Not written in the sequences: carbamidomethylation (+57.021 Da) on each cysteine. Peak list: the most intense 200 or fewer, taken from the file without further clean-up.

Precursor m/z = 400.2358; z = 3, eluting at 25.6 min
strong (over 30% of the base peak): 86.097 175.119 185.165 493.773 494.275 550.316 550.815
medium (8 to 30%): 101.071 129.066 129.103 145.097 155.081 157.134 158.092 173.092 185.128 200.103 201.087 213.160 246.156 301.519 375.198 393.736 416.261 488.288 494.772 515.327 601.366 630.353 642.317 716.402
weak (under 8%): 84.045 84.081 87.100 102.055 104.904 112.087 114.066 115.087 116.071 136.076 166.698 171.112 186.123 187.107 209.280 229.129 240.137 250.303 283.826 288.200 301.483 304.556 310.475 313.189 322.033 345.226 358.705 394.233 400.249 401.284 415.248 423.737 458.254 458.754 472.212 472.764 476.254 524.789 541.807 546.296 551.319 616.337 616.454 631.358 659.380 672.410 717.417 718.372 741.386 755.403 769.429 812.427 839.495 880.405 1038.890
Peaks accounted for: 175.119 y1 +R, 246.156 y2 +A, 345.226 y3 +V, 416.261 y4 +A, 515.327 y5 +V, 630.353 y6 +D, 393.736 y7²⁺ +R, 458.254 y8²⁺ +E, 493.773 y9²⁺ +A, 550.316 y10²⁺ +L, 213.160 b2 +VL, 158.092 y1-NH3, 229.129 y2-NH3, 769.429 y7-NH3, 541.807 y10-NH3²⁺, 185.165 a2, 394.233 prec-H2O³⁺, 157.134 int LA-CO, 171.112 int VA, 173.092 int AE-CO, 185.128 int LA, 201.087 int AE, 84.045 imm(E-H2O), 86.097 imm(L/I), 102.055 imm(E), 112.087 imm(R-NH3), 87.100 imm(L/I) iso1, 458.754 y8²⁺ iso1, 494.275 y9²⁺ iso1, 494.772 y9²⁺ iso2, 550.815 y10²⁺ iso1, 551.319 y10²⁺ iso2, 631.358 y6 iso1
First choice: VLAERDVAVAR (secure)
Molecular formula: C51H91N17O16 | Theoretical neutral mass: 1197.6830 Da | Precursor error: +2.2 ppm | Cleavages seen: 10 of 10 | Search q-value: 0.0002 | Order not shown by the fragments: none
Likely co-fragmented peptide: GAAIIEAR, 2+, precursor 400.74. Ions: 129.066 b2, 200.103 b3, 313.189 b4, 375.198 y3, 601.366 y5

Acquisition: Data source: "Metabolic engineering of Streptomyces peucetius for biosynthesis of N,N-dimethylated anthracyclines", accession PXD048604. Sample origin: Streptomyces peucetius subsp. caesius. Peptides were produced with trypsin as the protease. Which instrument and fragmentation? Q Exactive HF and HCD.